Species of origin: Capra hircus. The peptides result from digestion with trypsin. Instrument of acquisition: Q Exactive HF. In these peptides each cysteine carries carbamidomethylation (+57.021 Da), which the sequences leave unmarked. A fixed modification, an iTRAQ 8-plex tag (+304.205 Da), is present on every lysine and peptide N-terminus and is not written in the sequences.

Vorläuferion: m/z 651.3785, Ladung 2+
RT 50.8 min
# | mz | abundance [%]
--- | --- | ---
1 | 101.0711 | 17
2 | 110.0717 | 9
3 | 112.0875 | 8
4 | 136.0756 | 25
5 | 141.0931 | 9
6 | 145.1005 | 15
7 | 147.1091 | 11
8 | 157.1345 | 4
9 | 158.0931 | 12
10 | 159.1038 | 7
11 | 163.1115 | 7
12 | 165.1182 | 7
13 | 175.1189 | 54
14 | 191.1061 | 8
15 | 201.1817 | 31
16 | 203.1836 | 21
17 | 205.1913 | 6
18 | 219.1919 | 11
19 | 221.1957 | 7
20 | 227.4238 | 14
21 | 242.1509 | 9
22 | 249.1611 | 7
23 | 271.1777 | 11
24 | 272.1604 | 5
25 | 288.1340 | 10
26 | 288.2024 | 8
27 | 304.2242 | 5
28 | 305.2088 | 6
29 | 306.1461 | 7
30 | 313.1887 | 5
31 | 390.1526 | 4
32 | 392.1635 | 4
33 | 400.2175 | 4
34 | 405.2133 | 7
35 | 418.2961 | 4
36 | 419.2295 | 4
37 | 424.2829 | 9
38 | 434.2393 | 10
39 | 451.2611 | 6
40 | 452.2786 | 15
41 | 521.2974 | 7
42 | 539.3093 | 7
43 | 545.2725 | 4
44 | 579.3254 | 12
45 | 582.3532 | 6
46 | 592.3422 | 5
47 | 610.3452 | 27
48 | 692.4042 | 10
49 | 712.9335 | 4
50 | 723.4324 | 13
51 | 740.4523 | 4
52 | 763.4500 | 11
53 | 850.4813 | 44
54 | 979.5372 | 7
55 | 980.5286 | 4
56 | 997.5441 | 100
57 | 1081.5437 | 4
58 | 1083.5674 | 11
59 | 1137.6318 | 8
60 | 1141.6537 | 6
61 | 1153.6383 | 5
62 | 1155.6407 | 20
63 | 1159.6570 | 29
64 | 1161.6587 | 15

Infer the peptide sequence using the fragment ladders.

The neutral mass calculated from the precursor m/z 651.3785 and charge 2+ is 1300.742 Da.

y fragments, read from the C-terminus, starting with one water and one proton (19.018):
y1 175.1189: +156.1011 = R
y2 288.2024: +113.0835 = L/I
y3 451.2611: +163.0587 = Y
y4 579.3254: +128.0643 = Q
y5 692.4042: +113.0788 = L/I
y6 763.4500: +71.0458 = A
y7 850.4813: +87.0313 = S
Going from the last y ion to the whole peptide (MH+): 451.27 = F with the terminal +304.21

b series | from N-terminus | start H+ (1.007):
b1 452.2786: +451.2713 = F with the terminal +304.21
b2 539.3093: +87.0307 = S
b3 610.3452: +71.0359 = A
b4 723.4324: +113.0872 = L/I

FSALQYLR, calculated mass 1300.745 Da, is the peptide that was matched. The steps do not tell L from I, so the letters chosen there are not shown by the ladders.

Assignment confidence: near certain, 99%
Fragment matches:
m/z 175.1189: y(1)
m/z 288.2024: y(2)
m/z 451.2611: y(3)
m/z 579.3254: y(4)
m/z 692.4042: y(5)
m/z 763.4500: y(6)
m/z 850.4813: y(7)
m/z 452.2786: b(1)
m/z 539.3093: b(2)
m/z 610.3452: b(3)
m/z 723.4324: b(4)
m/z 158.0931: y(1)-NH3
m/z 271.1777: y(2)-NH3
m/z 434.2393: y(3)-NH3
m/z 521.2974: b(2)-H2O
m/z 592.3422: b(3)-H2O
m/z 997.5441: b(6)-NH3
m/z 424.2829: a(1)
m/z 582.3532: a(3)
m/z 242.1509: int. LQ
m/z 272.1604: int. SAL
m/z 313.1887: int. ALQ
m/z 400.2175: int. SALQ
m/z 405.2133: int. LQY
m/z 101.0711: imm. Q
m/z 112.0875: imm. R-NH3
m/z 136.0756: imm. Y